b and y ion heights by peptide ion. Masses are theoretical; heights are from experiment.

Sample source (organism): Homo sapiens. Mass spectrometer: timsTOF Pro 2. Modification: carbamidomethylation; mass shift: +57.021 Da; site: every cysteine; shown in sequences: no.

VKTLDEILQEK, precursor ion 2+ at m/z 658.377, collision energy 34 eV
228.17 ; intensité 1.000 [b2],
329.22 ; intensité 0.771 [b3],
630.38 ; intensité 0.562 [y5],
1088.58 ; intensité 0.562 [y9],
404.21 ; intensité 0.500 [y3],
442.30 ; intensité 0.490 [b4],
686.37 ; intensité 0.448 [b6],
517.30 ; intensité 0.385 [y4],
759.42 ; intensité 0.271 [y6],
987.54 ; intensité 0.219 [y8],
557.33 ; intensité 0.115 [b5],
874.45 ; intensité 0.115 [y7],
276.16 ; intensité 0.104 [y2]

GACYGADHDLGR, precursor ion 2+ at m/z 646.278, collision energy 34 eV
232.14 ; intensité 1.000 [y2],
783.37 ; intensité 0.986 [y7],
712.34 ; intensité 0.929 [y6],
452.16 ; intensité 0.814 [b4],
840.40 ; intensité 0.700 [y8],
580.22 ; intensité 0.671 [b6],
345.22 ; intensité 0.614 [y3],
597.31 ; intensité 0.414 [y5],
1003.46 ; intensité 0.386 [y9],
289.10 ; intensité 0.329 [b3]

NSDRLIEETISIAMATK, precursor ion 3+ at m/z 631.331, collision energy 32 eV
521.28 ; intensité 1.000 [y5],
699.38 ; intensité 0.863 [b6],
721.39 ; intensité 0.804 [y7],
957.46 ; intensité 0.804 [b8],
319.20 ; intensité 0.569 [y3],
828.42 ; intensité 0.549 [b7],
634.36 ; intensité 0.510 [y6],
450.24 ; intensité 0.431 [y4],
586.29 ; intensité 0.255 [b5],
473.21 ; intensité 0.196 [b4],
834.48 ; intensité 0.196 [y8]

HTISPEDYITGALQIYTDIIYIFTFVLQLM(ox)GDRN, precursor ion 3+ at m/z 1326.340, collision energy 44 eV
461.21 ; intensité 1.000 [y4],
1009.99 ; intensité 0.947 [b18²⁺],
1456.73 ; intensité 0.930 [y12],
1385.20 ; intensité 0.912 [b24²⁺],
849.39 ; intensité 0.895 [y7],
1066.53 ; intensité 0.842 [b19²⁺],
952.48 ; intensité 0.772 [b17²⁺],
1157.55 ; intensité 0.719 [b10],
1226.14 ; intensité 0.719 [y20²⁺],
1056.50 ; intensité 0.702 [b9],
721.33 ; intensité 0.667 [y6],
962.47 ; intensité 0.544 [y8],
608.25 ; intensité 0.491 [y5],
1088.06 ; intensité 0.474 [y18²⁺],
1204.60 ; intensité 0.474 [b21²⁺],
1261.15 ; intensité 0.456 [b22²⁺],
820.42 ; intensité 0.404 [b15²⁺],
1458.74 ; intensité 0.351 [b25²⁺],
404.19 ; intensité 0.193 [y3],
1285.61 ; intensité 0.193 [b12],
1309.66 ; intensité 0.193 [y11],
1564.82 ; intensité 0.193 [b27²⁺],
943.42 ; intensité 0.175 [b8],
1334.68 ; intensité 0.175 [b23²⁺]

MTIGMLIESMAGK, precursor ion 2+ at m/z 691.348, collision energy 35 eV
1149.60 ; intensité 1.000 [y11],
493.24 ; intensité 0.930 [y5],
275.17 ; intensité 0.837 [y3],
735.37 ; intensité 0.604 [y7],
403.20 ; intensité 0.582 [b4],
1036.52 ; intensité 0.279 [y10],
622.29 ; intensité 0.256 [y6],
848.45 ; intensité 0.233 [y8],
1250.65 ; intensité 0.233 [y12]

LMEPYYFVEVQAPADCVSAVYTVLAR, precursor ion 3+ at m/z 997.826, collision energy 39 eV
722.42 ; intensité 1.000 [y6],
761.39 ; intensité 0.922 [y14²⁺],
979.56 ; intensité 0.539 [y9],
619.83 ; intensité 0.503 [y11²⁺],
892.53 ; intensité 0.489 [y8],
374.17 ; intensité 0.461 [b3],
458.31 ; intensité 0.447 [y4],
796.91 ; intensité 0.447 [y15²⁺],
559.36 ; intensité 0.433 [y5],
821.49 ; intensité 0.383 [y7],
359.24 ; intensité 0.362 [y3],
677.35 ; intensité 0.354 [y12²⁺],
944.42 ; intensité 0.354 [b7],
1424.72 ; intensité 0.354 [y13],
1470.70 ; intensité 0.354 [b12],
539.82 ; intensité 0.333 [y10²⁺],
910.47 ; intensité 0.326 [y17²⁺],
1638.79 ; intensité 0.319 [b14],
974.99 ; intensité 0.298 [y18²⁺],
1043.49 ; intensité 0.277 [b8],
246.16 ; intensité 0.270 [y2],
1353.68 ; intensité 0.262 [y12],
634.29 ; intensité 0.255 [b5],
245.13 ; intensité 0.234 [b2],
1078.63 ; intensité 0.227 [y10],
1024.53 ; intensité 0.206 [y19²⁺],
1098.06 ; intensité 0.177 [y20²⁺],
1521.77 ; intensité 0.177 [y14],
860.94 ; intensité 0.163 [y16²⁺],
1399.66 ; intensité 0.163 [b11],
1172.53 ; intensité 0.149 [b9],
1271.60 ; intensité 0.149 [b10],
1592.81 ; intensité 0.149 [y15],
1309.65 ; intensité 0.099 [y23²⁺],
471.23 ; intensité 0.078 [b4],
797.35 ; intensité 0.071 [b6],
1179.59 ; intensité 0.071 [y21²⁺],
1238.66 ; intensité 0.071 [y11]

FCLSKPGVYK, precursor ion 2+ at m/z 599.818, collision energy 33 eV
563.32 ; intensité 1.000 [y5],
308.11 ; intensité 0.389 [b2],
891.53 ; intensité 0.144 [y8],
691.41 ; intensité 0.134 [y6],
310.18 ; intensité 0.102 [y2],
409.24 ; intensité 0.102 [y3],
636.32 ; intensité 0.056 [b5],
778.45 ; intensité 0.051 [y7],
508.22 ; intensité 0.046 [b4],
889.46 ; intensité 0.046 [b8],
1051.56 ; intensité 0.046 [y9]

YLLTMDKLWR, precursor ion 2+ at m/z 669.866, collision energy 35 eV
390.24 ; intensité 1.000 [b3],
602.38 ; intensité 0.768 [y4],
848.44 ; intensité 0.580 [y6],
277.15 ; intensité 0.551 [b2],
717.40 ; intensité 0.551 [y5],
1062.58 ; intensité 0.522 [y8],
949.49 ; intensité 0.304 [y7],
361.20 ; intensité 0.290 [y2]

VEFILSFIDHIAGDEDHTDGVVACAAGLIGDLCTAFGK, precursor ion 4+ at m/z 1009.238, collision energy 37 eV
968.45 ; intensité 1.000 [y9],
351.20 ; intensité 0.888 [y3],
1081.53 ; intensité 0.636 [y10],
911.43 ; intensité 0.524 [y8],
1477.21 ; intensité 0.482 [b28²⁺],
683.32 ; intensité 0.406 [y6],
1392.15 ; intensité 0.385 [b26²⁺],
489.27 ; intensité 0.357 [b4],
1420.66 ; intensité 0.343 [b27²⁺],
597.81 ; intensité 0.329 [y11²⁺],
422.24 ; intensité 0.322 [y4],
523.29 ; intensité 0.308 [y5],
1205.58 ; intensité 0.294 [b22²⁺],
1194.62 ; intensité 0.287 [y11],
1251.64 ; intensité 0.273 [y12],
1322.68 ; intensité 0.273 [y13],
1619.77 ; intensité 0.231 [b31²⁺],
661.84 ; intensité 0.196 [y13²⁺],
1048.51 ; intensité 0.189 [y21²⁺],
1241.10 ; intensité 0.189 [b23²⁺],
541.27 ; intensité 0.182 [y10²⁺],
796.40 ; intensité 0.175 [y7],
1156.05 ; intensité 0.168 [b21²⁺],
1676.31 ; intensité 0.091 [b32²⁺],
1356.63 ; intensité 0.077 [b25²⁺],
1393.71 ; intensité 0.077 [y14],
602.35 ; intensité 0.070 [b5],
1385.75 ; intensité 0.070 [b12]

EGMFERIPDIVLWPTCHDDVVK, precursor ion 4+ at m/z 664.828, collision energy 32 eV
535.75 ; intensité 1.000 [y9²⁺],
1070.49 ; intensité 0.913 [y9],
1256.57 ; intensité 0.728 [y10],
628.79 ; intensité 0.689 [y10²⁺],
685.33 ; intensité 0.680 [y11²⁺],
1075.49 ; intensité 0.650 [b9],
436.70 ; intensité 0.505 [y7²⁺],
1369.66 ; intensité 0.408 [y11],
460.28 ; intensité 0.369 [y4],
487.22 ; intensité 0.359 [y8²⁺],
734.87 ; intensité 0.340 [y12²⁺],
594.79 ; intensité 0.291 [b10²⁺],
246.18 ; intensité 0.252 [y2],
538.25 ; intensité 0.252 [b9²⁺],
345.25 ; intensité 0.243 [y3],
750.32 ; intensité 0.243 [b6],
863.41 ; intensité 0.243 [b7],
1188.57 ; intensité 0.233 [b10],
872.39 ; intensité 0.223 [y7],
848.92 ; intensité 0.194 [y14²⁺],
712.36 ; intensité 0.117 [y6],
575.30 ; intensité 0.097 [y5],
973.44 ; intensité 0.097 [y8]

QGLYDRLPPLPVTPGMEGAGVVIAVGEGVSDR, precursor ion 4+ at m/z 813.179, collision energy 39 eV
1025.52 ; intensité 1.000 [b20²⁺],
625.85 ; intensité 0.911 [b11²⁺],
997.01 ; intensité 0.745 [b19²⁺],
472.25 ; intensité 0.689 [b8²⁺],
719.33 ; intensité 0.678 [y7],
950.98 ; intensité 0.656 [y20²⁺],
299.17 ; intensité 0.622 [b3],
1049.04 ; intensité 0.589 [y22²⁺],
1002.52 ; intensité 0.544 [y10],
533.27 ; intensité 0.533 [y5],
377.18 ; intensité 0.511 [y3],
961.50 ; intensité 0.511 [b18²⁺],
662.31 ; intensité 0.500 [y6],
1450.81 ; intensité 0.489 [b13],
846.45 ; intensité 0.422 [b7],
818.40 ; intensité 0.400 [y8],
1153.64 ; intensité 0.389 [b10],
445.22 ; intensité 0.378 [y9²⁺],
889.44 ; intensité 0.378 [y9],
1124.59 ; intensité 0.344 [b22²⁺],
868.46 ; intensité 0.289 [b16²⁺],
725.91 ; intensité 0.278 [b13²⁺],
1075.06 ; intensité 0.278 [b21²⁺],
1101.59 ; intensité 0.267 [y11],
577.32 ; intensité 0.256 [b10²⁺],
1385.74 ; intensité 0.256 [y15],
520.78 ; intensité 0.222 [b9²⁺],
675.38 ; intensité 0.144 [b12²⁺],
476.25 ; intensité 0.122 [y4],
577.26 ; intensité 0.122 [b5],
629.34 ; intensité 0.111 [y13²⁺],
802.94 ; intensité 0.111 [b15²⁺],
900.45 ; intensité 0.111 [y19²⁺],
1349.76 ; intensité 0.111 [b12]

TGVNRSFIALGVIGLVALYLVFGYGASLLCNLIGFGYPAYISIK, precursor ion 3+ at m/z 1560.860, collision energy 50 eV
1426.81 ; intensité 1.000 [b28²⁺],
791.47 ; intensité 0.888 [y7],
954.53 ; intensité 0.800 [y8],
1029.61 ; intensité 0.688 [b20²⁺],
1181.19 ; intensité 0.663 [b23²⁺],
1555.85 ; intensité 0.625 [y14],
1597.94 ; intensité 0.587 [b16],
1079.14 ; intensité 0.500 [b21²⁺],
1158.62 ; intensité 0.462 [y10],
1059.59 ; intensité 0.438 [b10],
1215.64 ; intensité 0.425 [y11],
347.23 ; intensité 0.413 [y3],
460.31 ; intensité 0.400 [y4],
1441.81 ; intensité 0.400 [y13],
875.47 ; intensité 0.337 [b8],
1215.68 ; intensité 0.275 [b12],
1483.35 ; intensité 0.275 [b29²⁺],
1160.61 ; intensité 0.262 [y21²⁺],
1450.26 ; intensité 0.262 [y26²⁺],
1328.72 ; intensité 0.150 [y12],
1648.40 ; intensité 0.150 [y30²⁺],
623.38 ; intensité 0.137 [y5],
1676.93 ; intensité 0.137 [b32²⁺],
1011.55 ; intensité 0.125 [y9]

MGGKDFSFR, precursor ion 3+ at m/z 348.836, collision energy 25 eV
322.19 ; intensité 1.000 [y2],
556.29 ; intensité 0.970 [y4],
671.31 ; intensité 0.727 [y5],
409.22 ; intensité 0.636 [y3],
400.21 ; intensité 0.394 [y6²⁺],
457.23 ; intensité 0.303 [y8²⁺]